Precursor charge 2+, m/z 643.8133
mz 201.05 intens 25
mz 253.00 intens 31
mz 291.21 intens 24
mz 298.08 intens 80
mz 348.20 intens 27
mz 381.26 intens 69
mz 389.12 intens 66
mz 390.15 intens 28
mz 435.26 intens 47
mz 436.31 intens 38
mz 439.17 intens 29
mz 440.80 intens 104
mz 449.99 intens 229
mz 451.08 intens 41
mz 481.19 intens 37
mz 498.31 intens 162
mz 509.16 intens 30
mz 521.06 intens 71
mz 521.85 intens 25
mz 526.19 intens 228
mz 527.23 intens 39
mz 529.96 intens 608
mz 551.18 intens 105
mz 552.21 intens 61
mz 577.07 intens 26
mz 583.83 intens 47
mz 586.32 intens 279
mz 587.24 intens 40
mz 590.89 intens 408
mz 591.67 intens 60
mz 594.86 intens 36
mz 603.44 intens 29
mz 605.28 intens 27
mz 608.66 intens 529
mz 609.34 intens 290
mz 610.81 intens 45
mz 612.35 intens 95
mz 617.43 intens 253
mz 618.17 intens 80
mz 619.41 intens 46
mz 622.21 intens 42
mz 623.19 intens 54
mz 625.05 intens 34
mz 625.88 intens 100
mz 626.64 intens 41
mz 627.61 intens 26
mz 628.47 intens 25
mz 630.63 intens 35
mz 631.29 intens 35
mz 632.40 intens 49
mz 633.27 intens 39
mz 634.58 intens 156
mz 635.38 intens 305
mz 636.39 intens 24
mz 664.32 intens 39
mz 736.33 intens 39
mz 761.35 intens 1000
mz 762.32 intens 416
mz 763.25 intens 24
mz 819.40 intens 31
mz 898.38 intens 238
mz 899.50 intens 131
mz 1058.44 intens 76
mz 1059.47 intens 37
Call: DIC[+57.0215]HPITSSTR
Est. probability: 99%
Modified residues: carbamidomethylation on C3
Monoisotopic mass: 1285.6085 Da
Matched intensity: 53%
Cleavages seen: 6 of 10
From protein: Putative septation protein SpoVG (spoVG, A0AAC9QTK1)
Precursor neutral mass: 1285.612 Da
Stretches of unproven order: T7-R11
Identified fragments:
y5+ 551.18
y6+ 664.32
y7+ 761.35
y7++ 381.26
y8+ 898.38
y9+ 1058.44
y9++ 529.96
y10++ 586.32
b3+ 389.12
b4+ 526.19
b5+ 623.19
b6+ 736.33
y8-H2O++ 440.80
b5-H2O+ 605.28
b7-H2O+ 819.40
a2+ 201.05
y8++ or y4+ 449.99
precursor-H2O++ 634.58
b4+ 13C 527.23
y7+ 13C 762.32
y8+ 13C 899.50
y9+ 13C 1059.47

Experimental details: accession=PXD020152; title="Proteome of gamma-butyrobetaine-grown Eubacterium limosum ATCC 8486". organism=Eubacterium limosum. The proteins underwent trypsin digestion. Instrument of acquisition: Orbitrap Fusion. Fragment masses are of low resolution, good to about 0.5 m/z.